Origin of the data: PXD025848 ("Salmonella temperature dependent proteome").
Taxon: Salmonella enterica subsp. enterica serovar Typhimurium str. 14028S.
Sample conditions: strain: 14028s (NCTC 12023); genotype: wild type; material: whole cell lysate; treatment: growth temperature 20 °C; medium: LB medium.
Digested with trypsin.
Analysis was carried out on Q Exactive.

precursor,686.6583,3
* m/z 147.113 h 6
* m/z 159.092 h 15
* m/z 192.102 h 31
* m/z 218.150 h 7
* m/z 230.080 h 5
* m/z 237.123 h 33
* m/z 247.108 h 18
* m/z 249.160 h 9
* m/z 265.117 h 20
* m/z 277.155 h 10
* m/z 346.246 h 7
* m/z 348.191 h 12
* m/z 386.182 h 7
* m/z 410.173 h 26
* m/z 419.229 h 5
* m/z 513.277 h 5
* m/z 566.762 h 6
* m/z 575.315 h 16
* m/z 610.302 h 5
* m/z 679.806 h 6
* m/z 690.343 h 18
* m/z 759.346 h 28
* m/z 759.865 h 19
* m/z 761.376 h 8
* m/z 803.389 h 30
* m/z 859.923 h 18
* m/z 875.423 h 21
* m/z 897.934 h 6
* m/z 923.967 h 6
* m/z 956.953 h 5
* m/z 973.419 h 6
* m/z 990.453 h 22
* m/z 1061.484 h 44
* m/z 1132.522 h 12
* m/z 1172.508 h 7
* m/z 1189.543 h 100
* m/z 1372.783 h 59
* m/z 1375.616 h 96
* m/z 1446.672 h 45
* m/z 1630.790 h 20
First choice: YTYLAAWGAADNADGGDKAK (prob. 99%)
Chemical formula: C91H132N24O31; Monoisotopic mass: 2056.9490 Da; Error: +2.0 ppm; Intensity explained: 77%; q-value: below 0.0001; Precursor neutral mass: 2056.953 Da; Residues whose order the peaks leave open: Y1-T2, G15-D17
Explained peaks: y1+ at 147.113; y2+ at 218.150; y3+ at 346.246; y6+ at 575.315; y7+ at 690.343; y8+ at 761.376; y9+ at 875.423; y10+ at 990.453; y11+ at 1061.484; y12+ at 1132.522; y12++ at 566.762; y13+ at 1189.543; y14+ at 1375.616; y15+ at 1446.672; y16++ at 759.346; y17+ at 1630.790; b2+ at 265.117; y10-NH3+ at 973.419; y13-NH3+ at 1172.508; y14-NH3++ at 679.806; b2-H2O+ at 247.108; b3-H2O+ at 410.173; a2+ at 237.123; int YL-CO at 249.160; int YL at 277.155; int YLA at 348.191; int AAWG at 386.182; int YLAA at 419.229; immonium W at 159.092